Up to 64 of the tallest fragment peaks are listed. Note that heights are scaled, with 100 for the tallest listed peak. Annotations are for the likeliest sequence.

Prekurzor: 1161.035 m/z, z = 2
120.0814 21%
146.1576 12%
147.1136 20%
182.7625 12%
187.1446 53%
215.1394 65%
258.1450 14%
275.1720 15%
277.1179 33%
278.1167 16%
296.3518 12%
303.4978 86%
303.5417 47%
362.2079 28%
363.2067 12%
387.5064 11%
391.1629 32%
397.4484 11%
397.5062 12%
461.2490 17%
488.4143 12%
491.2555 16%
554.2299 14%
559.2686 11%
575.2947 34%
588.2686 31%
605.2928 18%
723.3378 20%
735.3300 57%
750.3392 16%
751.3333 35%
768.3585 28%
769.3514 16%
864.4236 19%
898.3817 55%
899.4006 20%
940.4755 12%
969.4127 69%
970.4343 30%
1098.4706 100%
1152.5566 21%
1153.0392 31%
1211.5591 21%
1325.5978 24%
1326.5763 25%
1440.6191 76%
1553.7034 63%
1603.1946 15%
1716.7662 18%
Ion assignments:
| m/z | ion |
|---|---|
| 147.1136 | y1 +K |
| 275.1720 | y2 +Q |
| 461.2490 | y3 +W |
| 575.2947 | y4 +N |
| 735.3300 | y5 +C[+57.0215] |
| 898.3817 | y6 +Y |
| 969.4127 | y7 +A |
| 1098.4706 | y8 +E |
| 1211.5591 | y9 +I |
| 1325.5978 | y10 +N |
| 1440.6191 | y11 +D |
| 1553.7034 | y12 +L |
| 1716.7662 | y13 +Y |
| 215.1394 | b2 +TL |
| 362.2079 | b3 +F |
| 491.2555 | b4 +E |
| 605.2928 | b5 +N |
| 768.3585 | b6 +Y |
| 258.1450 | y2-NH3 |
| 588.2686 | b5-NH3 |
| 750.3392 | b6-H2O |
| 751.3333 | b6-NH3 |
| 864.4236 | b7-NH3 |
| 187.1446 | a2 |
| 277.1179 | int FE |
| 278.1167 | int NY |
| 391.1629 | int FEN |
| 120.0814 | Imm-F |
Candidates, best first:
1. TLFENYLDNIEAYC[+57.0215]NWQK [high]
PTMs: carbamidomethylation on C14
Elemental formula: C105H149N25O33S
Calculated monoisotopic mass: 2320.0470 Da
Intensity explained: 69%
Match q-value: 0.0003
Protein: PrkA family serine protein kinase (KB449_06955, A0ABT6TCZ9)
Precursor neutral mass: 2320.055 Da

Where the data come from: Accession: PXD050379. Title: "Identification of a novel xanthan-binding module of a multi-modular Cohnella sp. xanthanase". The sample analysed here came from Cohnella sp. The peptides come from proteins digested with trypsin. Mass spectrometer: Q Exactive HF. Fragmentation method: HCD.